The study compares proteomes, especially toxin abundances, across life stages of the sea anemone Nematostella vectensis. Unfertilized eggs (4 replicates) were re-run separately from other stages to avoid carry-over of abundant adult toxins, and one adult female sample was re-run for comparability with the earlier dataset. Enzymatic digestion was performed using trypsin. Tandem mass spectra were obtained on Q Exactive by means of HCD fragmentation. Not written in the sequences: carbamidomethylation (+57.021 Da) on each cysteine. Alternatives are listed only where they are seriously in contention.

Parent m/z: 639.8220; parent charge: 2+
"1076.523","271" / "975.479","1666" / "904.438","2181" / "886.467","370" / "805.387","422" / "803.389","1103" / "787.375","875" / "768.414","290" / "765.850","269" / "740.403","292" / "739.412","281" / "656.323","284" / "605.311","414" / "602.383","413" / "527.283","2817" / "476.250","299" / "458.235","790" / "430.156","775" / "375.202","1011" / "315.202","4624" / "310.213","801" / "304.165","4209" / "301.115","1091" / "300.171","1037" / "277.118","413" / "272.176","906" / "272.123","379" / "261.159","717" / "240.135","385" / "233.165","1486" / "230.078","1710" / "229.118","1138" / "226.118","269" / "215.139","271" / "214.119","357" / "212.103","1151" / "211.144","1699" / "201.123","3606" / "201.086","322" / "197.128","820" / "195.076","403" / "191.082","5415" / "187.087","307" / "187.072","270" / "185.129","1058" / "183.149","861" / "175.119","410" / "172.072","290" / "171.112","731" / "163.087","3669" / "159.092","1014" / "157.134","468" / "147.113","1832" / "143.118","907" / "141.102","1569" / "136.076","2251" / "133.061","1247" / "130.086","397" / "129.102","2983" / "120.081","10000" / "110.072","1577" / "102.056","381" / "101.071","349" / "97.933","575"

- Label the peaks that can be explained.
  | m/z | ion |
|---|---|
| 147.113 | y1 |
| 315.202 | y3 |
| 527.283 | y5 |
| 656.323 | y6 |
| 803.389 | y7 |
| 904.438 | y8 |
| 975.479 | y9 |
| 191.082 | b1 |
| 304.165 | b2 |
| 375.202 | b3 |
| 476.250 | b4 |
| 129.102 | y1-H2O |
| 130.086 | y1-NH3 |
| 201.123 | y2-NH3 |
| 458.235 | b4-H2O |
| 605.311 | b5-H2O |
| 163.087 | a1 |
| 157.134 | LA-CO internal |
| 185.129 | LA internal |
| 277.118 | FE internal |
| 102.056 | imm. E |
| 120.081 | imm. F |

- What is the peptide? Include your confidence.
  [+43.0058]-FLATFEPDPAK (0.90)

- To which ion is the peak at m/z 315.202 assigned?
  Assignment for m/z 315.202: y3, i.e. the last 3 residues (PAK), charge 1+.

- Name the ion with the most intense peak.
  The peak at m/z 120.081 is assigned to imm. F, which represents the immonium ion of phenylalanine.

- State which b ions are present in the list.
  b1, b2, b3 and b4.

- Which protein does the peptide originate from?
  EF-hand domain-containing protein (NEMVEDRAFT_v1g131227, A7STK5), residues 163 to 173 (shared; other genes: 1).